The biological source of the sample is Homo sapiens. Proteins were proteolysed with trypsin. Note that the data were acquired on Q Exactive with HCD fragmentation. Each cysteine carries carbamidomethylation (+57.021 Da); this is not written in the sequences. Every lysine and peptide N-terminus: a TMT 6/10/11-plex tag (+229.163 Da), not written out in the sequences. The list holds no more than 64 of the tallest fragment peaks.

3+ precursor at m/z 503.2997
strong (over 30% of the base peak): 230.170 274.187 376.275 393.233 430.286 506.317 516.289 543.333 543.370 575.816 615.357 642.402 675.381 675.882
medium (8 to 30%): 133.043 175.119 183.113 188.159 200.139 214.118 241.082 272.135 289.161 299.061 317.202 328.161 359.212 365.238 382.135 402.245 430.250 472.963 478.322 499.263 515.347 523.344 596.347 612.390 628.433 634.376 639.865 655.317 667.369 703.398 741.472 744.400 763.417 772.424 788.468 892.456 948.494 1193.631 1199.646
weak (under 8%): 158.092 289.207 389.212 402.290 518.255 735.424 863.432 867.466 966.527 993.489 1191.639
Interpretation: SILCCLRK, 0.99
Matched intensity: 28%
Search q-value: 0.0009
Protein: Prostaglandin E synthase 3 (PTGES3, Q15185)
Protein positions: 72-79
Protein's organism: Homo sapiens
Interpreted peaks: 133.043: imm(C(cam)), 230.170: whole tag, 289.207: a1, 317.202: b1, 376.275: y1, 402.290: a2, 430.286: b2, 515.347: y2-NH3, 543.370: b3, 596.347: y7++, 628.433: y3-NH3, 703.398: b4, 788.468: y4-NH3, 863.432: b5, 948.494: y5-NH3